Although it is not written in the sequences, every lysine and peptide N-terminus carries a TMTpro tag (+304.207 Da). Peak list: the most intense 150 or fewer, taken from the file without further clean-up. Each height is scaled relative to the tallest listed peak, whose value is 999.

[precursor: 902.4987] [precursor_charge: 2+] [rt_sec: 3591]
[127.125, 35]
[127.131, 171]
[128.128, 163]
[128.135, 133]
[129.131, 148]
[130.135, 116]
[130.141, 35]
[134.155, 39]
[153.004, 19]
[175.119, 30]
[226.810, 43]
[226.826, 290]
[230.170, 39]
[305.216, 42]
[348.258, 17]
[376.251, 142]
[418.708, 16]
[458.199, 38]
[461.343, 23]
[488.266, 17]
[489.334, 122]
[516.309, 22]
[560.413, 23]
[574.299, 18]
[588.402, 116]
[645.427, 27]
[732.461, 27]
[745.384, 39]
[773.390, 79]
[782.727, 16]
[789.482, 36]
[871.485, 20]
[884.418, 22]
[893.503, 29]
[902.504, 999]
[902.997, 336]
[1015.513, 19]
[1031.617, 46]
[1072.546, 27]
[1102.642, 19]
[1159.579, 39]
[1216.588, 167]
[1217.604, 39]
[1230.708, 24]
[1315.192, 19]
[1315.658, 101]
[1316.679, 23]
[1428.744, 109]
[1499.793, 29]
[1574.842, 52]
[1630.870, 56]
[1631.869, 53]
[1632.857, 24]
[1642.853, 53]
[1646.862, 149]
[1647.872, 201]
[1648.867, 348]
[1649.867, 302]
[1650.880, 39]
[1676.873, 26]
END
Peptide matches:
* ALVGSGIEAQVNGER, near certain
PTMs: only the fixed ones | Molecular formula: C70[13C]7H131N21[15N]2O26 | Monoisotopic mass: 1802.9811 Da | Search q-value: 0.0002
Fragment matches:
  127.125 reporter
  127.131 reporter
  128.128 reporter
  128.135 reporter
  129.131 reporter
  130.135 reporter
  130.141 reporter
  134.155 reporter
  175.119 y1
  305.216 tag ion
  348.258 a1
  376.251 b1
  458.199 y4-NH3
  461.343 a2
  489.334 b2
  560.413 a3
  574.299 y5
  588.402 b3
  645.427 b4
  732.461 b5
  773.390 y7
  789.482 b6
  884.418 y8-H2O
  893.503 prec-H2O²⁺
  902.504 prec²⁺
  1015.513 y9
  1031.617 b8
  1072.546 y10
  1102.642 b9
  1159.579 y11
  1216.588 y12
  1230.708 b10
  1315.658 y13
  1428.744 y14

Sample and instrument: Protein cleavage by trypsin. MS used: Orbitrap Fusion Lumos.